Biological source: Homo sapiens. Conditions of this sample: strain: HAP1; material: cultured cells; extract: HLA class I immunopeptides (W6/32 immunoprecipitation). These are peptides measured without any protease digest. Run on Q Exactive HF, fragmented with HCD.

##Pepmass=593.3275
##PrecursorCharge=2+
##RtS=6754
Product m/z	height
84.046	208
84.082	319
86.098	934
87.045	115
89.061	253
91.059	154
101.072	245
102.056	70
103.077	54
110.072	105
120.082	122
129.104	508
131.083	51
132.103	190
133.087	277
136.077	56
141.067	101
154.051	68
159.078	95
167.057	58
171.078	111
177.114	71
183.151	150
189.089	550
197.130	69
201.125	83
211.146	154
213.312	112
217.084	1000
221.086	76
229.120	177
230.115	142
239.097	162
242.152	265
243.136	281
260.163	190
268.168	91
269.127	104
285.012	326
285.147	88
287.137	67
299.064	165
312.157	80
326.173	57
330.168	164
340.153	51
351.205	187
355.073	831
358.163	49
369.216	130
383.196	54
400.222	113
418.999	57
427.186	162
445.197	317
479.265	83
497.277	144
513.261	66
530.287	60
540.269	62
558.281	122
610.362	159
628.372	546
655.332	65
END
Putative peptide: SELDLPLGTQL
Match probability: 99%
Also possible: none close
Mods: none; Theoretical neutral mass: 1184.6289 Da; Share of listed intensity explained: 62%; Backbone bonds with an ion: 7 of 10; Protein match: Cell division cycle-associated protein 3 (CDCA3, Q99618); Residues: 120-130; Taxon: Homo sapiens; Residues the ladder does not order: S1-E2, L7-T9
Peaks accounted for:
mz,ion
84.05,immonium E-H2O
86.10,immonium L/I
101.07,immonium Q
102.06,immonium E
131.08,int(GT-CO)
132.10,y1+
141.07,int(GT-H2O)
159.08,int(GT)
183.15,int(LP-CO)
189.09,a2+
201.13,int(LD-CO)
211.15,int(LP)
217.08,b2+
229.12,int(LD)
230.12,int(TQ)
242.15,y2-H2O+
243.14,y2-NH3+
260.16,y2+
268.17,int(PLG)
269.13,int(GTQ-H2O)
287.14,int(GTQ)
312.16,b3-H2O+
326.17,int(DLP)
330.17,b3+
340.15,int(ELD-H2O)
358.16,int(ELD)
369.22,int(PLGT)
400.22,y4-H2O+
427.19,b4-H2O+
445.20,b4+
497.28,int(PLGTQ)
530.29,a5+
540.27,b5-H2O+
558.28,b5+
610.36,y6-H2O+
628.37,y6+
655.33,b6+